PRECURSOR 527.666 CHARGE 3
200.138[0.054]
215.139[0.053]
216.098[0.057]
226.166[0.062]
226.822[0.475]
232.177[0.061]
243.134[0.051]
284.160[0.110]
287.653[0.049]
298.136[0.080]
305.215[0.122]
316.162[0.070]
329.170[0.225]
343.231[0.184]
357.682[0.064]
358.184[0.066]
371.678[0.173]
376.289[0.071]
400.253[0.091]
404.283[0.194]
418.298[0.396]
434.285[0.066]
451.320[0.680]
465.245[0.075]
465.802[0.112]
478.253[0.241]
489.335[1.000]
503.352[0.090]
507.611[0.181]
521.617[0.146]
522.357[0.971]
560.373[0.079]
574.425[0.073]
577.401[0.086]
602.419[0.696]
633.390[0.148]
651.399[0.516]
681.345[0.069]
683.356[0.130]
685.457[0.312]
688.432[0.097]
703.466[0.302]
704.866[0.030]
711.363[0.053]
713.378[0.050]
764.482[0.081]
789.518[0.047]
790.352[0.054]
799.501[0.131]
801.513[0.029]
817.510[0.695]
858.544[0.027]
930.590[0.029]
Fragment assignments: {"215.139": "int LT", "216.098": "int TN", "226.166": "y1++", "243.134": "int LE", "305.215": "tag ion", "418.298": "b1+", "451.320": "y1+", "489.335": "b2+", "522.357": "y2+", "574.425": "a3+", "602.419": "b3+", "633.390": "y3-H2O+", "651.399": "y3+", "685.457": "b4-H2O+", "703.466": "b4+", "764.482": "y4+", "789.518": "a5+", "799.501": "b5-H2O+", "817.510": "b5+", "930.590": "b6+"}
Proposed peptide: [+304.2071]-LALTNLEAK[+304.2071], probability 0.99
Mods: a TMTpro tag on the N-terminus and a TMTpro tag on K9; Molecular formula: C59[13C]14H127N13[15N]4O20; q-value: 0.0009; Protein match: Uncharacterized protein (Bd0739, Q6MPV1); Organism: Bdellovibrio bacteriovorus; Measured neutral mass: 1579.976 Da

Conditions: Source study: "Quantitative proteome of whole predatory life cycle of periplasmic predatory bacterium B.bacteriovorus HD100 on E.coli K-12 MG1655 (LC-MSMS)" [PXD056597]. The sample was taken from Bdellovibrio bacteriovorus HD100. Experimental condition: strain: HD100 and K-12 MG1655; material: cell pellet; genotype: wild type; medium: Ca/HEPES buffer. The protein sample was treated with trypsin for digestion. MS/MS acquired on Orbitrap Fusion Lumos.